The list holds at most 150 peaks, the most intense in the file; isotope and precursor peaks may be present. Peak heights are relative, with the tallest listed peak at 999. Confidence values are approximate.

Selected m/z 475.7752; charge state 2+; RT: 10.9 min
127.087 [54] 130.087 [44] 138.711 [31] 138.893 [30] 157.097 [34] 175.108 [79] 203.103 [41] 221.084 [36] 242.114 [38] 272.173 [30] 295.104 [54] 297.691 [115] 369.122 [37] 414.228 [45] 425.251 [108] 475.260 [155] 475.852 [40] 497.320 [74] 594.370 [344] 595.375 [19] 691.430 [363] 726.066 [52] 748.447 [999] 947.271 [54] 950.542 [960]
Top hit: TTGPPPKPR (0.99)
Chemical formula: C42H71N13O12 | Monoisotopic mass: 949.5345 Da | Share of listed intensity explained: 83% | Protein match: Peripheral-type benzodiazepine receptor-associated protein 1 (TSPOAP1, O95153) | Organism: Homo sapiens | Neutral mass: 949.536 Da | Order taken from the database: P6-K7, P8-R9
Marked peaks: 272.173 is y2, 497.320 is y4, 594.370 is y5, 297.691 is y5++, 691.430 is y6, 748.447 is y7, 425.251 is y8++, 203.103 is b2, 242.114 is b3-H2O, 175.108 is a2, 950.542 is precursor, 595.375 is y5 iso1

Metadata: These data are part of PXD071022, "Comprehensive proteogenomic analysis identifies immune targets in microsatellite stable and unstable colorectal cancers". Origin (species): Homo sapiens. Sample conditions: material: primary tumor tissue (colon); clinical group: colorectal adenocarcinoma; extract: HLA class I peptides (W6/32 immunoprecipitation). Protease treatment was omitted before the peptides were measured. Source instrument: Orbitrap Ascend.